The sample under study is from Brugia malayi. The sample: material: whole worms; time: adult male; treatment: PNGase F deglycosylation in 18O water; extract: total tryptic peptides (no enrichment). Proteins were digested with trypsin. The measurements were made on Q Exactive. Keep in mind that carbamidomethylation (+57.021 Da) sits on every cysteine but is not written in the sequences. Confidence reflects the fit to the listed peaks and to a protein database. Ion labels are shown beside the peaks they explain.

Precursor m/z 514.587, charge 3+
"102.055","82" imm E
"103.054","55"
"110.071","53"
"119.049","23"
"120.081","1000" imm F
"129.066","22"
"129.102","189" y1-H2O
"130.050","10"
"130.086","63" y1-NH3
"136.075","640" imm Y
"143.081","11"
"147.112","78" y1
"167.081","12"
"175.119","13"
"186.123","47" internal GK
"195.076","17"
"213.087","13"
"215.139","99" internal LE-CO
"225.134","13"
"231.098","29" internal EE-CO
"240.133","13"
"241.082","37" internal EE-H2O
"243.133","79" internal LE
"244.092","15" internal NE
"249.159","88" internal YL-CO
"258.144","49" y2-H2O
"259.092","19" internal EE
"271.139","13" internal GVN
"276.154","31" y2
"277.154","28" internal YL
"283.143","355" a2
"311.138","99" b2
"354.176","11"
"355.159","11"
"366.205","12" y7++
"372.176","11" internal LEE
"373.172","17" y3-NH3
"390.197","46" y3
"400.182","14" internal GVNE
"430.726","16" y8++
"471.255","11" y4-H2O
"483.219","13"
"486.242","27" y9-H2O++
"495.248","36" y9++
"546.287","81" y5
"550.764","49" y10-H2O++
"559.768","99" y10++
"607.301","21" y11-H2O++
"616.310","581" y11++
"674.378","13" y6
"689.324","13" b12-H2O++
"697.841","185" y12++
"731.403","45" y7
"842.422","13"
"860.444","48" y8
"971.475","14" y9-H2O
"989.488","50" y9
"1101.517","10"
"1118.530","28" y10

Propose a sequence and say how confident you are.
FYLEEEGKGVNEK
Chance of being right: 99%